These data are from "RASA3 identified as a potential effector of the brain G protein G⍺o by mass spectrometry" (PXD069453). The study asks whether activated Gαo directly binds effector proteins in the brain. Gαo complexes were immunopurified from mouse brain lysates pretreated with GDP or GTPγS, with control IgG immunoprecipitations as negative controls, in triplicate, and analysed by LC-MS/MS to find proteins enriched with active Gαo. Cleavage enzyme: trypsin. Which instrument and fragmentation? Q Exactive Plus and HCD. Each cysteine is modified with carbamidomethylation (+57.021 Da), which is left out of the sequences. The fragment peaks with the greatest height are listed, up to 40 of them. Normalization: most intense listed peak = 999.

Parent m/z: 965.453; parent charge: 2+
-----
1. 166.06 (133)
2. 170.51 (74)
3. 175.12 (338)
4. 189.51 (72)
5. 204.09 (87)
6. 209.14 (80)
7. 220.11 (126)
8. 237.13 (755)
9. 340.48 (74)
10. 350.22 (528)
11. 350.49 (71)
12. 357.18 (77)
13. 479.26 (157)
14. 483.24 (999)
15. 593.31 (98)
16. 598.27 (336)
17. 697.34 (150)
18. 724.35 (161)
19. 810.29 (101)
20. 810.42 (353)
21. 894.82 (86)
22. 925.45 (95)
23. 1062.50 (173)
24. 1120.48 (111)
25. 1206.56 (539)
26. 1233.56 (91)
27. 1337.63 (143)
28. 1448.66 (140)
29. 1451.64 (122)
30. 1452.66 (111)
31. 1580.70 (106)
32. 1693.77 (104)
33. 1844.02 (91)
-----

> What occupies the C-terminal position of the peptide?
Arginine, i.e. R.

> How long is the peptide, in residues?
17 residues long.

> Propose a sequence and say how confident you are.
VHLENMGSHDIVDGNHR
Estimated probability: 99%

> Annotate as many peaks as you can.
175.12: y1
483.24: y4
598.27: y5
697.34: y6
810.42: y7
925.45: y8
1062.50: y9
1206.56: y11
1451.64: y13
1580.70: y14
1693.77: y15
237.13: b2
350.22: b3
479.26: b4
593.31: b5
724.35: b6
1120.48: b10
1233.56: b11
209.14: a2
357.18: int. LEN

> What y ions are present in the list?
y1, y4, y5, y6, y7, y8, y9, y11, y13, y14 and y15.

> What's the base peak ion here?
The peak at m/z 483.24 belongs to y4, i.e. the last 4 residues (GNHR), charge 1+.

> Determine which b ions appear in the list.
b2, b3, b4, b5, b6, b10 and b11.

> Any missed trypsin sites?
No, none.